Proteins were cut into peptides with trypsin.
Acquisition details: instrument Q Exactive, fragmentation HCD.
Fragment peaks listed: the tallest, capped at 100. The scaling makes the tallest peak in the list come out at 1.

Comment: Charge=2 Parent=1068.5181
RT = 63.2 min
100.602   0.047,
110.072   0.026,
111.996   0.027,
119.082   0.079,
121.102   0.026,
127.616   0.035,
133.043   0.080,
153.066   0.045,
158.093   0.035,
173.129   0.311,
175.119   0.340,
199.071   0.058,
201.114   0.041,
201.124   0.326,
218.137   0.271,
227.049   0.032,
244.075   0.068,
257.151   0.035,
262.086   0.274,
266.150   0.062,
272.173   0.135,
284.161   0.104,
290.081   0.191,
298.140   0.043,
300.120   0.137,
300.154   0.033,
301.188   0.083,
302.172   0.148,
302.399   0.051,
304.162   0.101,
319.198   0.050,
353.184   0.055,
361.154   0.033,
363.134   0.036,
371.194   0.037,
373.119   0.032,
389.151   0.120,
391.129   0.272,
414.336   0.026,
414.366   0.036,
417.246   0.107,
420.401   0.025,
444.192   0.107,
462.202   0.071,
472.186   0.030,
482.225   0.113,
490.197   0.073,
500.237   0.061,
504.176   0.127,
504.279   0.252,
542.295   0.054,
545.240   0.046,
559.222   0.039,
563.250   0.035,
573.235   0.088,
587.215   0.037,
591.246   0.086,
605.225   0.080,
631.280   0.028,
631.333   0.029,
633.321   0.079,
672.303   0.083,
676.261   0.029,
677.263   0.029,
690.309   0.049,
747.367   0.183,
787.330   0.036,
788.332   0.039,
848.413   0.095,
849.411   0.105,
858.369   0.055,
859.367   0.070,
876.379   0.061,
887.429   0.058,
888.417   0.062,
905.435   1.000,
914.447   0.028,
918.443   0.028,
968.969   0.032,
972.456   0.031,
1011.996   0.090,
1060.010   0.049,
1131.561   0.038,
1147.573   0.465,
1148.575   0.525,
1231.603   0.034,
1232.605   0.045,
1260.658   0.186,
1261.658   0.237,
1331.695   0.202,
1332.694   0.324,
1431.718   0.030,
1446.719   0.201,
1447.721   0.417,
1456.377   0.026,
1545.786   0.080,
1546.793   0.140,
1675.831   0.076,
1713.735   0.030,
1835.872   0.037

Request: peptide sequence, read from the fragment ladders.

The precursor at m/z 1068.5181 with charge 2+ has a neutral mass of 2135.022 Da.

y series, reading in from the C-terminus, initial value water plus a proton (19.018):
y1 175.119: +156.101 = R
y2 304.162: +129.043 = E
y3 417.246: +113.084 = L/I
y4 504.279: +87.033 = S
y5 633.321: +129.042 = E
y6 747.367: +114.046 = N
y7 848.413: +101.046 = T
y8 905.435: +57.022 = G
y 1147.573: +242.138 = tentatively E + L/I, or K + N, order unknown
y 1260.658: +113.085 = L/I
y 1331.695: +71.037 = A
y 1446.719: +115.024 = D
y 1545.786: +99.067 = V
Remaining mass between the last y ion and MH+: 590.24 = an unread stretch

b ladder (N-terminus first), start = proton (1.007):
b2 201.124: +200.117 = tentatively L/I + S, or T + V, order unknown
b3 302.172: +101.048 = T
b4 462.202: +160.030 = C(+57.02)
b5 591.246: +129.044 = E
b6 690.309: +99.063 = V
b 876.379: +186.070 = tentatively W, or A + D, or E + G, order unknown
b 1231.603: +355.224 = an unread stretch

Combined: <gap 200.117>TC[Carbamidomethyl]EVDAL<gap 242.138>GTNESLER. These steps give only the mass of each gap. Leu and Ile weigh the same, so both are written L.

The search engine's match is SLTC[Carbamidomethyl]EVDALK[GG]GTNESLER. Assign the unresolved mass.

200.117 = SL (calculated 200.116)
242.138 = K[GG] (calculated 242.138)
Calculated mass 2135.016 Da; observed 2135.022 Da.

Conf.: 0.99
What each peak is:
imm. C(cam): 133.043
y1-NH3: 158.093
a2: 173.129
y1: 175.119
b2: 201.124
TC[Carbamidomethyl]-H2O internal: 244.075
TC[Carbamidomethyl] internal: 262.086
b3-H2O: 284.161
C[Carbamidomethyl]E internal: 290.081
DAL internal: 300.154
b3: 302.172
y2: 304.162
TC[Carbamidomethyl]E-H2O internal: 373.119
C[Carbamidomethyl]EV internal: 389.151
TC[Carbamidomethyl]E internal: 391.129
y3: 417.246
b4-H2O: 444.192
b4: 462.202
TC[Carbamidomethyl]EV internal: 490.197
C[Carbamidomethyl]EVD internal: 504.176
y4: 504.279
DALK[GG] internal: 542.295
a5: 563.250
b5-H2O: 573.235
b5: 591.246
y5: 633.321
b6-H2O: 672.303
b6: 690.309
y6: 747.367
b7-H2O: 787.330
y7: 848.413
b8-H2O: 858.369
b8: 876.379
y8-H2O: 887.429
y8: 905.435
b17-H2O²⁺: 972.456
parent-NH3²⁺: 1060.010
y9: 1147.573
y9 isotope: 1148.575
b10: 1231.603
b10 isotope: 1232.605
y10: 1260.658
y10 isotope: 1261.658
y11: 1331.695
y11 isotope: 1332.694
y12: 1446.719
y13: 1545.786
y13 isotope: 1546.793